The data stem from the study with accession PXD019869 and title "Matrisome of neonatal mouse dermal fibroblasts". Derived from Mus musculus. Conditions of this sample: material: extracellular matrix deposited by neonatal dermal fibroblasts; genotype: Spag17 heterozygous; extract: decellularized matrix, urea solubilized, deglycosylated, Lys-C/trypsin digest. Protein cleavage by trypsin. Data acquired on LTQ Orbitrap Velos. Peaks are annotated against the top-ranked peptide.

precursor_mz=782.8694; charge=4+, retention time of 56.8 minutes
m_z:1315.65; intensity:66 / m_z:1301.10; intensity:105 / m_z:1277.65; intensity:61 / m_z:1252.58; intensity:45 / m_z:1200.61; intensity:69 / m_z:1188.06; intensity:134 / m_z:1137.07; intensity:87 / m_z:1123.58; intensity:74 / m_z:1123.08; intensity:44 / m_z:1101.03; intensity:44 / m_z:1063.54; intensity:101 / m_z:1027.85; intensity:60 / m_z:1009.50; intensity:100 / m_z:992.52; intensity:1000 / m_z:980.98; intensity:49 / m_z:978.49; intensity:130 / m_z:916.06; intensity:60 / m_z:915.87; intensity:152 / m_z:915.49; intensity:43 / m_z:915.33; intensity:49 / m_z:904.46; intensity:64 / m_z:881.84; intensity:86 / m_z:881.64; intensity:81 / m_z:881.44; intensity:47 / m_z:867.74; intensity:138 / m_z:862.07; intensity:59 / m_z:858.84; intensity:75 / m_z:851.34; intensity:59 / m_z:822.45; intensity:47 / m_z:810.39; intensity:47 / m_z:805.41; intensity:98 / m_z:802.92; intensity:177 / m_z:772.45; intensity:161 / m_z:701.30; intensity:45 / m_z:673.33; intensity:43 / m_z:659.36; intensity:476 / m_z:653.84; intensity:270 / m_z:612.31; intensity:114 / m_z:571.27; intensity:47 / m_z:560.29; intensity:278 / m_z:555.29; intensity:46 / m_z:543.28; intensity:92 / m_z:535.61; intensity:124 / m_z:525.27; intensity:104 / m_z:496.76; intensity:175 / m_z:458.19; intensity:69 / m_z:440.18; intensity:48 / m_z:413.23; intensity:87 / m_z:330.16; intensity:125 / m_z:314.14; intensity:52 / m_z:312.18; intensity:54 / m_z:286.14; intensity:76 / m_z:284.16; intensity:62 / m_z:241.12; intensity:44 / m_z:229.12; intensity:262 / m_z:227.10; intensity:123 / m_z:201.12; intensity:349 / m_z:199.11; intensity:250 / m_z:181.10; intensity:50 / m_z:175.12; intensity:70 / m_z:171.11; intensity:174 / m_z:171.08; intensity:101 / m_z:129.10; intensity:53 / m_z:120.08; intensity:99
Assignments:
* 175.12 = y1 +R
* 312.18 = y2 +H
* 413.23 = y3 +T
* 560.29 = y4 +F
* 659.36 = y5 +V
* 772.45 = y6 +I
* 1200.61 = y10
* 1315.65 = y11 +D
* 1101.03 = y19++
* 1188.06 = y21++ +SS
* 1252.58 = y22++ +E
* 1301.10 = y23++ +P
* 867.74 = y23+++
* 229.12 = b2 +DL
* 330.16 = b3 +T
* 201.12 = a2
* 314.14 = PES internal
* 458.19 = PESSG internal
* 120.08 = Imm-F
Rank 1: DLTPTPESSGSFQEHTVDGENQIVFTHR
Estimated probability: 0.99
PTMs: none; Backbone bonds with an ion: 14 of 27; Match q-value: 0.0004; Species: Mus musculus; Measured neutral mass: 3127.448 Da; Order not shown by the fragments: D1-L2, P4-T5, G10-V17, G19-Q22